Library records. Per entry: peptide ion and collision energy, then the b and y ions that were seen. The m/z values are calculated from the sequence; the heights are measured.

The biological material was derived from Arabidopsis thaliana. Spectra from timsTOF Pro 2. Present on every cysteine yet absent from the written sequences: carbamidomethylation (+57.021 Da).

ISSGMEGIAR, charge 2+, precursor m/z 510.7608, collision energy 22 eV
mz 416.26 intensity 237 y4
mz 476.22 intensity 223 b5
mz 545.30 intensity 118 y5
mz 662.28 intensity 318 b7
mz 733.37 intensity 740 y7
mz 820.40 intensity 584 y8
mz 907.43 intensity 1000 y9

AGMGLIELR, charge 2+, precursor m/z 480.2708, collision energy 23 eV
mz 288.20 intensity 363 y2
mz 417.25 intensity 676 y3
mz 430.21 intensity 693 b5
mz 530.33 intensity 1000 y4
mz 543.30 intensity 659 b6
mz 643.41 intensity 441 y5
mz 700.44 intensity 799 y6
mz 831.48 intensity 844 y7
mz 888.50 intensity 709 y8

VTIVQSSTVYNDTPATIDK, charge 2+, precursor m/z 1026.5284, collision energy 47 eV
mz 314.21 intensity 692 b3
mz 375.22 intensity 535 y3
mz 413.28 intensity 717 b4
mz 541.33 intensity 233 b5
mz 628.37 intensity 1000 b6
mz 644.36 intensity 585 y6
mz 715.40 intensity 283 b7
mz 745.41 intensity 585 y7
mz 915.51 intensity 289 b9
mz 974.48 intensity 396 y9
mz 1137.54 intensity 145 y10
mz 1337.66 intensity 132 y12
mz 1408.70 intensity 654 b13
mz 1424.69 intensity 358 y13
mz 1511.72 intensity 509 y14

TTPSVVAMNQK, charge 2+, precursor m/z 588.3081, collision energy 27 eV
mz 389.21 intensity 551 y3
mz 486.26 intensity 333 b5
mz 520.25 intensity 756 y4
mz 591.29 intensity 455 y5
mz 690.36 intensity 359 y6
mz 789.43 intensity 429 y7
mz 876.46 intensity 417 y8
mz 973.51 intensity 1000 y9

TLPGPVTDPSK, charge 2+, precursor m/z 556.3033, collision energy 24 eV
mz 331.20 intensity 502 y3
mz 547.27 intensity 478 y5
mz 743.39 intensity 464 y7
mz 800.41 intensity 567 y8
mz 897.47 intensity 1000 y9

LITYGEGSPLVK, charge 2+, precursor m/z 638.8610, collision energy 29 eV
mz 227.18 intensity 577 b2
mz 328.22 intensity 601 b3
mz 456.32 intensity 485 y4
mz 600.37 intensity 1000 y6
mz 677.35 intensity 368 b6
mz 729.41 intensity 583 y7
mz 786.44 intensity 718 y8
mz 821.40 intensity 472 b8
mz 949.50 intensity 767 y9
mz 1050.55 intensity 503 y10

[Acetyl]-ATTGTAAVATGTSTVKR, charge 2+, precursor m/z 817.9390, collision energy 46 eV
mz 373.17 intensity 1000 b4
mz 474.22 intensity 784 b5
mz 503.33 intensity 536 y4
mz 545.26 intensity 614 b6
mz 616.29 intensity 582 b7
mz 691.41 intensity 647 y6
mz 715.36 intensity 477 b8
mz 748.43 intensity 556 y7
mz 786.40 intensity 314 b9
mz 849.48 intensity 641 y8
mz 920.52 intensity 673 y9
mz 1019.58 intensity 562 y10
mz 1090.62 intensity 771 y11
mz 1161.66 intensity 843 y12
mz 1262.71 intensity 203 y13
mz 1420.78 intensity 569 y15

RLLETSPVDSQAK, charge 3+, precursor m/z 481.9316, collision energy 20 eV
mz 372.70 intensity 1000 y7^2+
mz 433.24 intensity 177 y4
mz 512.32 intensity 194 b4
mz 548.27 intensity 399 y5
mz 613.37 intensity 382 b5
mz 647.34 intensity 156 y6
mz 649.34 intensity 198 b12^2+
mz 700.40 intensity 463 b6
mz 744.39 intensity 459 y7
mz 831.42 intensity 389 y8

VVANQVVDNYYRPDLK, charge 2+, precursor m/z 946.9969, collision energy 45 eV
mz 260.20 intensity 698 y2
mz 611.35 intensity 517 b6
mz 628.38 intensity 859 y5
mz 710.42 intensity 1000 b7
mz 791.44 intensity 523 y6
mz 825.45 intensity 711 b8
mz 954.50 intensity 826 y7
mz 1068.55 intensity 658 y8
mz 1102.55 intensity 483 b10
mz 1183.57 intensity 148 y9
mz 1282.64 intensity 564 y10
mz 1381.71 intensity 121 y11